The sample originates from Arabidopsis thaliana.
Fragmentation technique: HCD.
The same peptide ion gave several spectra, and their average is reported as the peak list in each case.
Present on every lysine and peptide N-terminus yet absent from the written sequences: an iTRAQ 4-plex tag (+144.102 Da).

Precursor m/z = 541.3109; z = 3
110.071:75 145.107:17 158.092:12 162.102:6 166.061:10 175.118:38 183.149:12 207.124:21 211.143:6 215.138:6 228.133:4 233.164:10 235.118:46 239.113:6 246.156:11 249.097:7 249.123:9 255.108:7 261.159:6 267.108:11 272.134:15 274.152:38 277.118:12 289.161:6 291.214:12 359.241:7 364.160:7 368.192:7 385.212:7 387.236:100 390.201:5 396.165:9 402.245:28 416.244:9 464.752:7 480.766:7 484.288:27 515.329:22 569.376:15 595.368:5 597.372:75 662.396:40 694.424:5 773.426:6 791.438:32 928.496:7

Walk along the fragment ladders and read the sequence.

Neutral precursor mass: 1620.911 Da, from m/z 541.3109 at charge 3+.

y series from the C-terminal end, starting value H2O + H+ (19.018):
y1 175.118: +156.100 = R
y2 289.161: +114.043 = N
y3 402.245: +113.084 = L/I
y4 515.329: +113.084 = L/I
y5 662.396: +147.067 = F
y6 791.438: +129.042 = E
y7 928.496: +137.058 = H
Subtract the last y ion from the whole peptide (MH+): 693.42 = residues left unassigned

The b ladder begins at 1.007 (a proton) and is read from the N-terminus:
b1 274.152: +273.145 = E with the terminal +144.10
b2 387.236: +113.084 = L/I
b3 484.288: +97.052 = P
b4 597.372: +113.084 = L/I
b5 694.424: +97.052 = P

Peptide matched to the spectrum: EIPLPHEFILNR, computed mass 1620.911 Da. The ladders do not distinguish L from I.

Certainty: 99%
Marked peaks: Imm-H (110.071); intact tag (145.107); y1-17 (158.092); y1 (175.118); internal-IP-28 (183.149); internal-PH-28 (207.124); internal-IP (211.143); internal-LN (228.133); internal-FI-28 (233.164); internal-PH (235.118); internal-HE-28 (239.113); a1 (246.156); internal-HE-18 (249.097); internal-EF-28 (249.123); internal-FI (261.159); internal-HE (267.108); y2-17 (272.134); b1 (274.152); internal-EF (277.118); y2 (289.161); a2 (359.241); internal-PHE (364.160); b2 (387.236); internal-EFI (390.201); y3 (402.245); b6^2 (416.244); y7^2 (464.752); b7^2 (480.766); b3 (484.288); y4 (515.329); a4 (569.376); b4 (597.372); y5 (662.396); b5 (694.424); y6-18 (773.426); y6 (791.438); y7 (928.496)